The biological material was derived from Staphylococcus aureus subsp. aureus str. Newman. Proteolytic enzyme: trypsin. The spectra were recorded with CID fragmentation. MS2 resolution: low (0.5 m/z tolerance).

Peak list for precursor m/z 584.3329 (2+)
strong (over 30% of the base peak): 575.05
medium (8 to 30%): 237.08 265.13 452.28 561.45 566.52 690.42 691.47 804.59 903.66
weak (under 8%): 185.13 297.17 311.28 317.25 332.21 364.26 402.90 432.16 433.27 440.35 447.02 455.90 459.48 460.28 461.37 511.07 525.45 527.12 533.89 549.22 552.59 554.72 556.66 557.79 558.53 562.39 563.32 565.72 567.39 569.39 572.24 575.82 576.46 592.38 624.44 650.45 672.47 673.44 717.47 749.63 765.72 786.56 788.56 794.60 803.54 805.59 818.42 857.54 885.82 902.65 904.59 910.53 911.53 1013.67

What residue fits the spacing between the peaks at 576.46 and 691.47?
For a gap of 115.01, the match is aspartate (D), with residue mass 115.03.

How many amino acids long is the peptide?
10 residues.

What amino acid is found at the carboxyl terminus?
K, lysine.

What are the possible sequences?
TYVLDK(+8)EGVK(+8)
Estimated confidence: 99%
Other possibilities: none

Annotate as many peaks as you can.
311.28 y(3); 440.35 y(4); 576.46 y(5); 691.47 y(6); 804.59 y(7); 903.66 y(8); 452.28 y(8)(2+); 533.89 y(9)(2+); 265.13 b(2); 364.26 b(3); 857.54 b(7); 1013.67 b(9); 460.28 b(4)-NH3; 237.08 a(2); 575.05 prec-H2O(2+); 461.37 b(4)-NH3 M+1; 805.59 y(7) M+1; 904.59 y(8) M+1

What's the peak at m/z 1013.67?
The m/z 1013.67 peak is b(9), meaning the first 9 residues (TYVLDKEGV), charge 1+.

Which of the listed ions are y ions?
y3, y4, y5, y6, y7, y8 and y9.